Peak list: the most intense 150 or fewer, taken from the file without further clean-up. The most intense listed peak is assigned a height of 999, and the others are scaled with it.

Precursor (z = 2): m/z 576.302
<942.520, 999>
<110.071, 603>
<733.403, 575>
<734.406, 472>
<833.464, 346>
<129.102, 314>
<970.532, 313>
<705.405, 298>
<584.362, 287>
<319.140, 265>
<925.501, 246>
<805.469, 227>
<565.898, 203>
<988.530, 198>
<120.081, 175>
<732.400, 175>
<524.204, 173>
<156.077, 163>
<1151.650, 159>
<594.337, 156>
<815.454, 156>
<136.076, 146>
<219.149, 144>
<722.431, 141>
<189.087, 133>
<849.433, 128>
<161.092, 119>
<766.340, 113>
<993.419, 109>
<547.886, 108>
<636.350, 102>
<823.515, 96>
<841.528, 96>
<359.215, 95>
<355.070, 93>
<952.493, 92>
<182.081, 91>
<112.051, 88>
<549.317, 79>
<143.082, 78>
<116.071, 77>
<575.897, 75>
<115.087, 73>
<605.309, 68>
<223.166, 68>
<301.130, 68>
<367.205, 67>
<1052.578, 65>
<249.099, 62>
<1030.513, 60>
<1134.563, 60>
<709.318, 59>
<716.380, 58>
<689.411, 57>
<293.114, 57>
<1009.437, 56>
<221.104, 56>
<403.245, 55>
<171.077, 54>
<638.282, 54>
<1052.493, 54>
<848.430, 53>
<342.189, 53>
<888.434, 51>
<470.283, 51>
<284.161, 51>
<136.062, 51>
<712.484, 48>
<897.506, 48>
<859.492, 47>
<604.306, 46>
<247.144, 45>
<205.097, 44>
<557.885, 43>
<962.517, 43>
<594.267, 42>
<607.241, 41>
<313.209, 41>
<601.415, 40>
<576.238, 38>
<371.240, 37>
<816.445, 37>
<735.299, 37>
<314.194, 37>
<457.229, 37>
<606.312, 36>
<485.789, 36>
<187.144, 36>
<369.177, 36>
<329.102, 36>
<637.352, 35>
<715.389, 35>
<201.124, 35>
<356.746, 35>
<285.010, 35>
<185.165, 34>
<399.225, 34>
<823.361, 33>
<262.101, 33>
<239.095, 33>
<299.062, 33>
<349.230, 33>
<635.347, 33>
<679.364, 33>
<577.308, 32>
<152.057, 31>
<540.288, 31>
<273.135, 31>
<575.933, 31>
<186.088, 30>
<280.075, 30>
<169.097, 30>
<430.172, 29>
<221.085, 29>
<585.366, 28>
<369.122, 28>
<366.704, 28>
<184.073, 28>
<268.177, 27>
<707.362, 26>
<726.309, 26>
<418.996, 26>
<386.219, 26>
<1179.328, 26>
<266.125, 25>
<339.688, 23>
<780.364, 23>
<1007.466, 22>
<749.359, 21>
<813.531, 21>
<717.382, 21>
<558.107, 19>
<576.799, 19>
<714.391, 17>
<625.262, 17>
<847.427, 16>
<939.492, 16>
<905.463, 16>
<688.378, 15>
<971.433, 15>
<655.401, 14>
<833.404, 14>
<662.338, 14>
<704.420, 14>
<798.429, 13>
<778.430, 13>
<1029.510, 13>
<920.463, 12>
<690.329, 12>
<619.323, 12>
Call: FVRSSKQHY (confidence 0.99)
Molecular formula: C52H78N16O14
Matched intensity: 22%
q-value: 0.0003
Protein: Serpin H1 (SERPINH1, P50454)
Residues: 146-154
Species: Homo sapiens
Observed mass: 1150.589 Da
Matched peaks: 110.071 = Imm-H, 120.081 = Imm-F, 136.076 = Imm-Y, 182.081 = y1, 219.149 = a2, 247.144 = b2, 301.130 = y2-18, 319.140 = y2, 386.219 = b3-17, 403.245 = b3, 430.172 = y3-17, 688.378 = b6-17, 705.405 = b6, 749.359 = y6, 805.469 = a7, 815.454 = b7-18, 816.445 = b7-17, 833.464 = b7, 888.434 = y7-17, 905.463 = y7

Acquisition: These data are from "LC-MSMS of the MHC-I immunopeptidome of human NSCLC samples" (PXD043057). Sample from Homo sapiens. Recorded for this sample: material: lung tumor tissue; clinical group: non-small cell lung carcinoma; extract: MHC class I immunoprecipitation (W6/32), eluted peptides. The peptides under study were measured in the absence of a protease digestion step. Instrument used: orbitrap.